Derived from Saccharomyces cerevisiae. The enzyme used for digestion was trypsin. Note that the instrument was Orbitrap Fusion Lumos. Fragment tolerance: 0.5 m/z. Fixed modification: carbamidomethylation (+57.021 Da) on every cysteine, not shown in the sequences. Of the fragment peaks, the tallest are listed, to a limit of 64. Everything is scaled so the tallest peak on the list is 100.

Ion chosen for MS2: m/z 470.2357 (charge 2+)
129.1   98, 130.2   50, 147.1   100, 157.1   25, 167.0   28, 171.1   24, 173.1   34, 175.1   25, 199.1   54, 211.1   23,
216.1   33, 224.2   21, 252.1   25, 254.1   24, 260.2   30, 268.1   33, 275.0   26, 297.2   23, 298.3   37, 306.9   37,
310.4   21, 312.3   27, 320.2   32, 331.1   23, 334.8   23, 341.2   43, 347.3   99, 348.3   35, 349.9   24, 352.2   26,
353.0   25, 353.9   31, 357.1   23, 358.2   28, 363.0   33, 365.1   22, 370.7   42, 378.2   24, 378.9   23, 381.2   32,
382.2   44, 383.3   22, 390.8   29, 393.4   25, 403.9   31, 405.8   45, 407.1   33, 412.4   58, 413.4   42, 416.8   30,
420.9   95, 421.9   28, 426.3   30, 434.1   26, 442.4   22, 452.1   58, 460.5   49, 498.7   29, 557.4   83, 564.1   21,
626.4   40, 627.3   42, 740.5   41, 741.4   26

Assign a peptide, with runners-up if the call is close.
TNS(+79.97)PISLK
Reliability: very high, 98%
Could also be: none found

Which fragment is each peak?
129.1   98 y1-H2O, 130.2   50 n/a, 147.1   100 y1, 157.1   25 n/a, 167.0   28 n/a, 171.1   24 n/a, 173.1   34 n/a, 175.1   25 n/a, 199.1   54 b2-NH3, 211.1   23 n/a,
216.1   33 b2, 224.2   21 n/a, 252.1   25 n/a, 254.1   24 n/a, 260.2   30 y2, 268.1   33 n/a, 275.0   26 n/a, 297.2   23 n/a, 298.3   37 n/a, 306.9   37 n/a,
310.4   21 n/a, 312.3   27 n/a, 320.2   32 n/a, 331.1   23 n/a, 334.8   23 n/a, 341.2   43 n/a, 347.3   99 y3, 348.3   35 n/a, 349.9   24 n/a, 352.2   26 n/a,
353.0   25 n/a, 353.9   31 n/a, 357.1   23 n/a, 358.2   28 n/a, 363.0   33 y6++, 365.1   22 b3-H2O, 370.7   42 n/a, 378.2   24 n/a, 378.9   23 n/a, 381.2   32 n/a,
382.2   44 b4-H3PO4, 383.3   22 n/a, 390.8   29 n/a, 393.4   25 n/a, 403.9   31 n/a, 405.8   45 n/a, 407.1   33 n/a, 412.4   58 n/a, 413.4   42 n/a, 416.8   30 n/a,
420.9   95 p-H3PO4++, 421.9   28 n/a, 426.3   30 n/a, 434.1   26 n/a, 442.4   22 n/a, 452.1   58 n/a, 460.5   49 n/a, 498.7   29 n/a, 557.4   83 y5, 564.1   21 n/a,
626.4   40 y6-H3PO4, 627.3   42 n/a, 740.5   41 y7-H3PO4, 741.4   26 n/a

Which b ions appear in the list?
b2.

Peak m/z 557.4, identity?
m/z 557.4: y5, the last 5 residues (PISLK), charge 1+.

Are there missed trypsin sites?
Zero missed sites.